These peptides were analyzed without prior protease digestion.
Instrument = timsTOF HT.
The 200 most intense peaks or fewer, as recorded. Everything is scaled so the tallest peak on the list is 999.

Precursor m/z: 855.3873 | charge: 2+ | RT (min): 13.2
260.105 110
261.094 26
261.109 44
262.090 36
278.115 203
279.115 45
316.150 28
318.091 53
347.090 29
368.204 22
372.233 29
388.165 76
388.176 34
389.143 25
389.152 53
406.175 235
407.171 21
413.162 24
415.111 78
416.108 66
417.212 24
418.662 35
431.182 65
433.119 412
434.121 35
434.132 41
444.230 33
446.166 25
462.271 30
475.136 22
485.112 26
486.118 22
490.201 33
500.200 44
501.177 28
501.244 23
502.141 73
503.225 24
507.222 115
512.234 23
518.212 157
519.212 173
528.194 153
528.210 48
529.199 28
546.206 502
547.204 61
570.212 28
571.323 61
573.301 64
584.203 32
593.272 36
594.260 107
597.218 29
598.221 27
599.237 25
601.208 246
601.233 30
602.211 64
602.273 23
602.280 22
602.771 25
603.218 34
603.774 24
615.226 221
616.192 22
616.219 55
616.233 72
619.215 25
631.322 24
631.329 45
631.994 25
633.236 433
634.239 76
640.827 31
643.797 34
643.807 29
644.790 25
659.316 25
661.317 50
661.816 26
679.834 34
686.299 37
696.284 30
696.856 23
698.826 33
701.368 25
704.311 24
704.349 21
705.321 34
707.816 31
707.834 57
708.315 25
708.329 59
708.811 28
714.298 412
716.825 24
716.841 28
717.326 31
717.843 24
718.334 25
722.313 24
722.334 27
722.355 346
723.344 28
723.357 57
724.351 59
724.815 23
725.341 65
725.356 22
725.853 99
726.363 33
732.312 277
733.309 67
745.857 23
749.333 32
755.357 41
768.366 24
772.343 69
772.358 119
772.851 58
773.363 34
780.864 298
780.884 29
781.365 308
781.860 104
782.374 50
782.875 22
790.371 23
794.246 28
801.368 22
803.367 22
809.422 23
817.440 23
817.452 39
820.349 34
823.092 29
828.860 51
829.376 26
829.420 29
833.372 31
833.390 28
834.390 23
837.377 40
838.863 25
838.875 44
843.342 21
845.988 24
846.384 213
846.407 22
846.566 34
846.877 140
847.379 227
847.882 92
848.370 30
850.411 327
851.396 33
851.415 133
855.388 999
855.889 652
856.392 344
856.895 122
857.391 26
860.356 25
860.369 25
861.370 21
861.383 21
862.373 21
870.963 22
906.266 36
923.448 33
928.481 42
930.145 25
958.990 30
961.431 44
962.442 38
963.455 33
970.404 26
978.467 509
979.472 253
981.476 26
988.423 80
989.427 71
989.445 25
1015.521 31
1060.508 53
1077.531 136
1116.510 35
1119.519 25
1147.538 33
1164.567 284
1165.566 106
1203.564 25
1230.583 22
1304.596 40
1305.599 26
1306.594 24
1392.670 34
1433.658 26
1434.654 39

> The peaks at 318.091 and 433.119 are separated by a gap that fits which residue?
They sit 115.028 apart, and that matches aspartate (D) (residue mass 115.027).

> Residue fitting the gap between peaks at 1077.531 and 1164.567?
For a gap of 87.036, the match is serine (S), with residue mass 87.032.

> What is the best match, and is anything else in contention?
  SDDDLSVQQKSTQQM (confident, 99%)

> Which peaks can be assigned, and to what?
260.105 -> y2-H2O; 261.094 -> y2-NH3; 261.109 -> y2-H2O iso1; 278.115 -> y2; 316.150 -> internal DLS; 318.091 -> b3; 388.165 -> y3-H2O; 389.152 -> y3-NH3; 406.175 -> y3; 415.111 -> b4-H2O; 433.119 -> b4; 434.121 -> b4 iso1; 490.201 -> y4-NH3; 507.222 -> y4; 518.212 -> a5; 528.194 -> b5-H2O; 529.199 -> b5-H2O iso1; 546.206 -> b5; 547.204 -> b5 iso1; 593.272 -> b11-H2O++; 594.260 -> y5; 602.280 -> b11++; 615.226 -> b6-H2O; 616.233 -> b6-H2O iso1; 633.236 -> b6; 634.239 -> b6 iso1; 643.797 -> b12-H2O++; 696.856 -> y12++; 704.311 -> a7; 704.349 -> y6-H2O; 705.321 -> y6-NH3; 707.834 -> b13-H2O++; 708.329 -> b13-NH3++; 714.298 -> b7-H2O; 716.841 -> b13++; 722.355 -> y6; 723.357 -> y6 iso1; 732.312 -> b7; 733.309 -> b7 iso1; 745.857 -> y13-NH3++; 772.343 -> b14-NH3++; 772.851 -> b14-NH3++ iso1; 780.864 -> b14++; 781.365 -> b14++ iso1; 781.860 -> b14++ iso2; 803.367 -> y14-NH3++; 833.372 -> y7-NH3; 843.342 -> b8-NH3; 846.384 -> parent-H2O++; 850.411 -> y7; 851.415 -> y7 iso1; 855.388 -> parent++; 855.889 -> parent++ iso1; 856.392 -> parent++ iso2; 856.895 -> parent++ iso3; 860.369 -> b8; 861.370 -> b8 iso1; 862.373 -> b8 iso2; 961.431 -> y8-NH3; 962.442 -> y8-NH3 iso1; 970.404 -> b9-H2O; 978.467 -> y8; 979.472 -> y8 iso1; 988.423 -> b9; 989.427 -> b9 iso1; 1060.508 -> y9-NH3; 1077.531 -> y9; 1116.510 -> b10; 1147.538 -> y10-NH3; 1164.567 -> y10; 1165.566 -> y10 iso1; 1203.564 -> b11; 1304.596 -> b12; 1305.599 -> b12 iso1; 1306.594 -> b12 iso2; 1392.670 -> y12

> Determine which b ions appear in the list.
b3, b4, b5, b6, b7, b8, b9, b10, b11, b12, b13 and b14.